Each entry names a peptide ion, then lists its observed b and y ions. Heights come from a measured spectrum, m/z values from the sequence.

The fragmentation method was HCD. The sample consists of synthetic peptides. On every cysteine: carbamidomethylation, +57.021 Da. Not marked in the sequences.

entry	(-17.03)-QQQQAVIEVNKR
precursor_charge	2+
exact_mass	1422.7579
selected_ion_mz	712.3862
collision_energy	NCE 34
175.119;28.0 (y1)
240.098;50.0 (b2)
303.214;7.0 (y2)
368.156;65.0 (b3)
379.730;3.0 (y6²⁺)
417.257;21.0 (y3)
429.264;4.0 (y7²⁺)
464.782;4.0 (y8²⁺)
496.215;60.0 (b4)
516.325;32.0 (y4)
528.812;4.0 (y9²⁺)
567.252;77.0 (b5)
592.841;2.0 (y10²⁺)
645.368;61.0 (y5)
666.321;11.0 (b6)
758.452;100.0 (y6)
779.405;1.0 (b7)
857.520;68.0 (y7)
928.557;62.0 (y8)
1056.616;20.0 (y9)
1184.675;2.0 (y10)

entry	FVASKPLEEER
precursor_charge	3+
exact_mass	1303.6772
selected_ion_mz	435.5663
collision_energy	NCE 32
175.119;5.0 (y1)
247.144;5.0 (b2)
304.162;7.0 (y2)
386.695;9.0 (y6²⁺)
433.204;4.0 (y3)
450.743;8.0 (y7²⁺)
494.259;2.0 (y8²⁺)
529.777;9.0 (y9²⁺)
562.247;7.0 (y4)
579.312;3.0 (y10²⁺)
675.331;8.0 (y5)
772.384;100.0 (y6)
900.479;3.0 (y7)
987.511;2.0 (y8)

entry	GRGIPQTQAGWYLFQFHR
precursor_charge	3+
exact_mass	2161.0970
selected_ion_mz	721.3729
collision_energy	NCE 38
175.119;100.0 (y1)
271.151;11.0 (b3)
305.177;9.0 (b6²⁺)
312.178;11.0 (y2)
355.701;12.0 (b7²⁺)
384.235;73.0 (b4)
459.246;19.0 (y3)
587.305;40.0 (y4)
609.347;31.0 (b6)
710.394;30.0 (b7)
734.373;69.0 (y5)
838.453;22.0 (b8)
847.457;88.0 (y6)
909.490;11.0 (b9)
966.512;72.0 (b10)
994.500;9.0 (b17²⁺)
1010.521;76.0 (y7)
1152.591;9.0 (b11)
1196.600;16.0 (y8)
1253.621;47.0 (y9)
1324.659;29.0 (y10)

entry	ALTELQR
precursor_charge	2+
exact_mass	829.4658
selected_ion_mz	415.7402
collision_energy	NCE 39
175.119;76.0 (y1)
185.128;26.0 (b2)
303.178;18.0 (y2)
416.262;75.0 (y3)
545.304;41.0 (y4)
646.352;100.0 (y5)
759.436;5.0 (y6)

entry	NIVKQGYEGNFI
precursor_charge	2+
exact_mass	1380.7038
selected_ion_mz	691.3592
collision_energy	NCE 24
132.102;5.0 (y1)
228.134;84.0 (b2)
279.170;48.0 (y2)
327.203;40.0 (b3)
393.213;3.0 (y3)
450.235;6.0 (y4)
455.298;4.0 (b4)
466.745;3.0 (b8²⁺)
495.256;6.0 (b9²⁺)
552.278;47.0 (b10²⁺)
577.796;11.0 (y10²⁺)
579.277;7.0 (y5)
583.356;9.0 (b5)
625.812;100.0 (b11²⁺)
634.338;4.0 (y11²⁺)
640.378;6.0 (b6)
742.341;3.0 (y6)
799.362;3.0 (y7)
803.441;15.0 (b7)
927.421;11.0 (y8)
932.484;19.0 (b8)
989.505;14.0 (b9)
1055.516;49.0 (y9)
1103.548;75.0 (b10)
1154.584;79.0 (y10)
1250.616;8.0 (b11)

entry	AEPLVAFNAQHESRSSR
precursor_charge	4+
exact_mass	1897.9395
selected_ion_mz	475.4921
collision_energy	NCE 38
169.100;6.0 (y4³⁺)
175.119;31.0 (y1)
201.087;28.0 (b2)
262.151;5.0 (y2)
286.811;3.0 (y7³⁺)
296.662;10.0 (y5²⁺)
298.140;3.0 (b3)
349.183;7.0 (y3)
361.183;6.0 (y6²⁺)
429.712;30.0 (y7²⁺)
440.213;4.0 (y11³⁺)
463.892;3.0 (y12³⁺)
493.742;16.0 (y8²⁺)
529.260;34.0 (y9²⁺)
586.282;52.0 (y10²⁺)
592.316;8.0 (y5)
659.816;57.0 (y11²⁺)
695.335;100.0 (y12²⁺)
721.359;5.0 (y6)
744.869;56.0 (y13²⁺)
801.411;17.0 (y14²⁺)
858.418;3.0 (y7)

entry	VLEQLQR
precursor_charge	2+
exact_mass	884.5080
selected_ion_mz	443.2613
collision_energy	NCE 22
175.119;7.0 (y1)
213.160;42.0 (b2)
303.178;9.0 (y2)
337.185;5.0 (y5²⁺)
342.202;5.0 (b3)
393.727;13.0 (y6²⁺)
416.262;10.0 (y3)
470.261;2.0 (b4)
544.320;22.0 (y4)
583.345;2.0 (b5)
673.363;100.0 (y5)
786.447;17.0 (y6)

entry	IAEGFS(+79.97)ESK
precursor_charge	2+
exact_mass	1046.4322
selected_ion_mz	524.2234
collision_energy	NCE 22
147.113;5.0 (y1)
185.128;100.0 (b2)
234.145;7.0 (y2)
314.171;21.0 (b3)
363.187;2.0 (y3)
371.193;4.0 (b4)
432.163;16.0 (y7²⁺)
467.681;12.0 (y8²⁺)
518.261;3.0 (b5)
530.186;7.0 (y4)
677.254;5.0 (y5)
734.276;48.0 (y6)
863.318;72.0 (y7)
934.355;71.0 (y8)

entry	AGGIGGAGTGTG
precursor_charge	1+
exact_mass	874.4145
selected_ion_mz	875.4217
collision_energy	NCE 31
129.066;4.8 (b2)
177.087;12.0 (y2)
186.087;25.3 (b3)
234.108;12.0 (y3)
299.171;37.4 (b4)
335.156;24.1 (y4)
392.178;37.4 (y5)
413.214;49.4 (b6)
463.215;39.8 (y6)
520.236;48.2 (y7)
577.258;100.0 (y8)
642.321;39.8 (b9)
690.342;14.5 (y9)
699.342;19.3 (b10)
747.363;25.3 (y10)
800.390;20.5 (b11)

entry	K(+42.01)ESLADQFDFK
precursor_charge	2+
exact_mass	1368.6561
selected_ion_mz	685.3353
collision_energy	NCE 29
147.113;8.0 (y1)
294.181;22.0 (y2)
300.155;49.0 (b2)
387.187;27.0 (b3)
409.208;10.0 (y3)
500.271;4.0 (b4)
556.277;11.0 (y4)
571.309;3.0 (b5)
684.335;15.0 (y5)
686.336;3.0 (b6)
799.362;24.0 (y6)
814.394;2.0 (b7)
870.399;43.0 (y7)
983.483;20.0 (y8)
1070.515;100.0 (y9)
1076.490;3.0 (b9)
1199.558;18.0 (y10)

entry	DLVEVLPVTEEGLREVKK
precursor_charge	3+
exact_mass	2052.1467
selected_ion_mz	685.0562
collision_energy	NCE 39
147.113;9.0 (y1)
229.118;100.0 (b2)
275.208;7.0 (y2)
328.187;28.0 (b3)
374.276;2.0 (y3)
457.229;8.0 (b4)
556.298;3.0 (b5)
594.833;6.0 (y10²⁺)
644.367;4.0 (y11²⁺)
659.420;2.0 (y5)
692.893;41.0 (y12²⁺)
749.435;12.0 (y13²⁺)
798.970;3.0 (y14²⁺)
829.525;10.0 (y7)
863.491;3.0 (y15²⁺)
958.568;7.0 (y8)
1087.611;8.0 (y9)
1188.658;21.0 (y10)
1287.727;6.0 (y11)
1384.779;17.0 (y12)

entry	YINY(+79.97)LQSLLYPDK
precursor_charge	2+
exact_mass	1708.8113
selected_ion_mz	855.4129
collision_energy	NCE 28
147.113;9.0 (y1)
262.140;7.0 (y2)
277.155;19.0 (b2)
359.193;100.0 (y3)
391.198;13.0 (b3)
522.256;48.0 (y4)
634.227;27.0 (b4)
635.340;21.0 (y5)
717.339;9.0 (y11²⁺)
747.311;10.0 (b5)
748.424;7.0 (y6)
773.881;4.0 (y12²⁺)
835.456;30.0 (y7)
875.370;6.0 (b6)
962.402;6.0 (b7)
963.515;30.0 (y8)
1075.486;12.0 (b8)
1076.599;33.0 (y9)
1188.570;7.0 (b9)
1319.628;17.0 (y10)
1351.633;2.0 (b10)
1433.671;51.0 (y11)

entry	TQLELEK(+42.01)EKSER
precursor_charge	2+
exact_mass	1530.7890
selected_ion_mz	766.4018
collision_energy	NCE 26
175.119;12.0 (y1)
230.114;100.0 (b2)
343.198;29.0 (b3)
391.194;27.0 (y3)
472.240;26.0 (b4)
519.289;19.0 (y4)
530.785;5.0 (y8²⁺)
585.324;5.0 (b5)
595.307;16.0 (y9²⁺)
648.331;18.0 (y5)
651.849;86.0 (y10²⁺)
714.367;4.0 (b6)
715.878;24.0 (y11²⁺)
818.437;38.0 (y6)
947.479;57.0 (y7)
1013.515;7.0 (b8)
1060.563;69.0 (y8)
1189.606;57.0 (y9)
1302.690;92.0 (y10)
1357.685;6.0 (b11)

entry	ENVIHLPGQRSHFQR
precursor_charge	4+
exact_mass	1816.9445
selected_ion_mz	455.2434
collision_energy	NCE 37
175.119;13.0 (y1)
244.093;3.0 (b2)
297.156;5.0 (b5²⁺)
303.178;4.0 (y2)
343.161;2.0 (b3)
371.528;7.0 (y9³⁺)
415.723;2.0 (y6²⁺)
450.246;6.0 (y3)
454.909;4.0 (y11³⁺)
479.752;2.0 (y7²⁺)
508.263;18.0 (y8²⁺)
556.789;100.0 (y9²⁺)
587.305;4.0 (y4)
613.331;26.0 (y10²⁺)
674.337;6.0 (y5)
681.861;15.0 (y11²⁺)
738.403;3.0 (y12²⁺)